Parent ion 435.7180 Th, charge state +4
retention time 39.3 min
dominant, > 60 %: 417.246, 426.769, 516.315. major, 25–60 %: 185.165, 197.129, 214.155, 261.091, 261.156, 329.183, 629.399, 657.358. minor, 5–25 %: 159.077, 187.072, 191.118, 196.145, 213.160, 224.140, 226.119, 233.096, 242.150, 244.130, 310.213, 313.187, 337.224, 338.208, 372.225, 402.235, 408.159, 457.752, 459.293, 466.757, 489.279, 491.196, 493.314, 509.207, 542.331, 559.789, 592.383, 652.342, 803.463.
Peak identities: 459.293: y4, 803.463: y7, 402.235: y7^2+, 466.757: y8^2+, 559.789: y10^2+, 261.091: b2, 408.159: b3, 509.207: b4, 457.752: y8-H2O^2+, 491.196: b4-H2O, 233.096: a2
Best hit: MEFTLGEESEKPSKK - 99%
Modified residues: none
Chemical formula: C75H122N18O27S
Precursor mass error: -1.1 ppm
Matched intensity: 18%
Organism: Danio rerio
Residues the ladder does not order: M1-E2, G6-E7, S9-K11, P12-K15

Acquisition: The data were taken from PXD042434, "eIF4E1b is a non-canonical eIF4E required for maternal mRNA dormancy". Sampled organism(s): Danio rerio. The sample was digested using trypsin. These are HCD spectra.